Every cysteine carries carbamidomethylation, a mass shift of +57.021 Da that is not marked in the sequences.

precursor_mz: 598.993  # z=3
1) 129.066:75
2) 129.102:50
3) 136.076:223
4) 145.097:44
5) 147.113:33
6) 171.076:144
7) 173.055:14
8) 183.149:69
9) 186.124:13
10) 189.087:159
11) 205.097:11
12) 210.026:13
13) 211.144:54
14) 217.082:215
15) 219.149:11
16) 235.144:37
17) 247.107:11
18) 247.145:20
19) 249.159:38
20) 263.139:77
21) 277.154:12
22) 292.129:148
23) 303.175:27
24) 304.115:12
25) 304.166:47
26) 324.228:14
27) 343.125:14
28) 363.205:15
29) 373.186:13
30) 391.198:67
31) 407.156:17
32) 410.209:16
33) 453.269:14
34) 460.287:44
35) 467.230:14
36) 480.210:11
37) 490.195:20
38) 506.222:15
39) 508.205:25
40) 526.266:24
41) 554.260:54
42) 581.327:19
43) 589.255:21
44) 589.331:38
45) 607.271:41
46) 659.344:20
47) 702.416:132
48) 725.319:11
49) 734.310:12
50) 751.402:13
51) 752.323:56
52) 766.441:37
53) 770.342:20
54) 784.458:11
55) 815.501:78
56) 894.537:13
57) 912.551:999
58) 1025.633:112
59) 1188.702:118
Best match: TDSGFVYIPLLEQGKK (secure)
Molecular formula: C83H131N19O25 | Calculated mass: 1793.9564 Da | Explained intensity: 84% | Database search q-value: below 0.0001 | Precursor neutral mass: 1793.957 Da
Explained peaks:
1) 129.066:75 = n/a
2) 129.102:50 = y1-H2O
3) 136.076:223 = imm Y
4) 145.097:44 = n/a
5) 147.113:33 = y1
6) 171.076:144 = n/a
7) 173.055:14 = n/a
8) 183.149:69 = int. IP-CO
9) 186.124:13 = int. GK
10) 189.087:159 = a2
11) 205.097:11 = int. GF
12) 210.026:13 = n/a
13) 211.144:54 = int. IP
14) 217.082:215 = b2
15) 219.149:11 = int. FV-CO
16) 235.144:37 = int. VY-CO
17) 247.107:11 = n/a
18) 247.145:20 = int. FV
19) 249.159:38 = int. YI-CO
20) 263.139:77 = int. VY
21) 277.154:12 = int. YI
22) 292.129:148 = int. SGF
23) 303.175:27 = n/a
24) 304.115:12 = b3
25) 304.166:47 = int. GFV
26) 324.228:14 = int. IPL
27) 343.125:14 = b4-H2O
28) 363.205:15 = n/a
29) 373.186:13 = n/a
30) 391.198:67 = int. SGFV
31) 407.156:17 = int. DSGF
32) 410.209:16 = int. FVY
33) 453.269:14 = int. PLLE
34) 460.287:44 = y4
35) 467.230:14 = int. GFVY
36) 480.210:11 = a5
37) 490.195:20 = b5-H2O
38) 506.222:15 = n/a
39) 508.205:25 = b5
40) 526.266:24 = n/a
41) 554.260:54 = n/a
42) 581.327:19 = int. PLLEQ
43) 589.255:21 = n/a
44) 589.331:38 = y5
45) 607.271:41 = b6
46) 659.344:20 = n/a
47) 702.416:132 = y6
48) 725.319:11 = n/a
49) 734.310:12 = n/a
50) 751.402:13 = n/a
51) 752.323:56 = b7-H2O
52) 766.441:37 = n/a
53) 770.342:20 = b7
54) 784.458:11 = n/a
55) 815.501:78 = y7
56) 894.537:13 = y8-H2O
57) 912.551:999 = y8
58) 1025.633:112 = y9
59) 1188.702:118 = y10

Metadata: Material from Nitrososphaera viennensis EN76 was analysed. Recorded for this sample: strain: EN76; material: cells; treatment: copper limitation (TETA chelator); time: 13 days; extract: TRIzol protein extract. The proteins underwent trypsin digestion. The mass spectrometer used for acquisition was Q Exactive Plus. Fragments with a clear isotope pattern were recalculated as singly charged ions.